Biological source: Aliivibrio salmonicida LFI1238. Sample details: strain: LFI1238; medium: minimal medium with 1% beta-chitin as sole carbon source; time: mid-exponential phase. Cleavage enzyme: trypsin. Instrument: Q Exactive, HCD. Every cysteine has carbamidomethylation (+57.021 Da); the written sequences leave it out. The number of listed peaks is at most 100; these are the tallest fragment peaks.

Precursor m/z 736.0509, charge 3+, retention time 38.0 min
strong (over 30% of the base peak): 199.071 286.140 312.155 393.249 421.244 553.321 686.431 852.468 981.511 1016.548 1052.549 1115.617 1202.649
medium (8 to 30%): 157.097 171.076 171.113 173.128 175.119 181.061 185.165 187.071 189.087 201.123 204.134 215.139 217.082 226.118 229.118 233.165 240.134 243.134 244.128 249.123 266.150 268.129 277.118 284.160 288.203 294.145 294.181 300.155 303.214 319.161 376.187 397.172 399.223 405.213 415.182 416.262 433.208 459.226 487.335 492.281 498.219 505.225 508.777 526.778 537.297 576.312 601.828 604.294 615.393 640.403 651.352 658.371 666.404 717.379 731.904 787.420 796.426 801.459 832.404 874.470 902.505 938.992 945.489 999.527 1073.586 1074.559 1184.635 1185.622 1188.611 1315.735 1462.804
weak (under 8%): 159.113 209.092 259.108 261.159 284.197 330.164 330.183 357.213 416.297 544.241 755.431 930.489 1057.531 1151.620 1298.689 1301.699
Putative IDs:
#1 ESIEGVEFISVNTDAQALRK (firm)
Modifications: none | Elemental formula: C95H156N26O34 | Error: +1.4 ppm | Backbone bonds with an ion: 16 of 19 | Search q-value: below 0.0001 | Protein: Cell division protein FtsZ (ftsZ, B6ELH1) | Precursor neutral mass: 2205.131 Da
Fragment assignments: 189.087 = a2 | 199.071 = b2-H2O | 217.082 = b2 | 268.129 = int(EGV-H2O) | 286.140 = int(EGV) | 300.155 = int(IEG) | 303.214 = y2 | 312.155 = b3-H2O | 330.164 = b3 | 376.187 = int(VEF) | 399.223 = int(IEGV) | 415.182 = int(EGVE) | 416.297 = y3 | 433.208 = int(GVEF) | 487.335 = y4 | 498.219 = b5-H2O | 508.777 = y9++ | 601.828 = y11++ | 615.393 = y5 | 658.371 = y12++ | 686.431 = y6 | 731.904 = y13++ | 787.420 = y14-H2O++ | 796.426 = y14++ | 801.459 = y7 | 874.470 = y16++ | 902.505 = y8 | 938.992 = y17++ | 999.527 = y9-NH3 | 1016.548 = y9 | 1115.617 = y10 | 1184.635 = y11-H2O | 1185.622 = y11-NH3 | 1202.649 = y11 | 1315.735 = y12 | 1462.804 = y13